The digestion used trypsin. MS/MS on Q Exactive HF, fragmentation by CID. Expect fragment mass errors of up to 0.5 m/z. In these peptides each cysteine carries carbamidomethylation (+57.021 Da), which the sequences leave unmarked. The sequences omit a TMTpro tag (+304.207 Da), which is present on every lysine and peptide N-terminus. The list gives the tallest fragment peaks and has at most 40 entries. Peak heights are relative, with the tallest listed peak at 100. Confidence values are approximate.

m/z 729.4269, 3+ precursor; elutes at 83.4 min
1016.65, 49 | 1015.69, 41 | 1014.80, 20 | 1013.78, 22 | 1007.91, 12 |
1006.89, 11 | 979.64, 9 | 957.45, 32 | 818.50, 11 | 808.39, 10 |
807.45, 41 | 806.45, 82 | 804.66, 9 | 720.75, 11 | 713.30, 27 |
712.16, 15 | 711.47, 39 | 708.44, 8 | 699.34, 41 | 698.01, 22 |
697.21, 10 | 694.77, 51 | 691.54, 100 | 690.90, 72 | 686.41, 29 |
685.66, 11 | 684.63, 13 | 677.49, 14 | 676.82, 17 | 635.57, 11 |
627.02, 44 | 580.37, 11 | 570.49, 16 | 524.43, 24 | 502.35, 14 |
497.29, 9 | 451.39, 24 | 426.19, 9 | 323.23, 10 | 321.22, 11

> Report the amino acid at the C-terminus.
It is lysine (K).

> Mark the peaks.
451.39 y1; 524.43 y6++; 570.49 b4++; 580.37 y2; 627.02 b5++; 690.90 b6++; 806.45 y4; 807.45 y4 iso1

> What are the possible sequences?
KLCELQPEEK (99%)

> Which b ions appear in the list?
b4, b5 and b6.

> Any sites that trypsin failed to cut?
Missed cleavage count: 1; located after K1.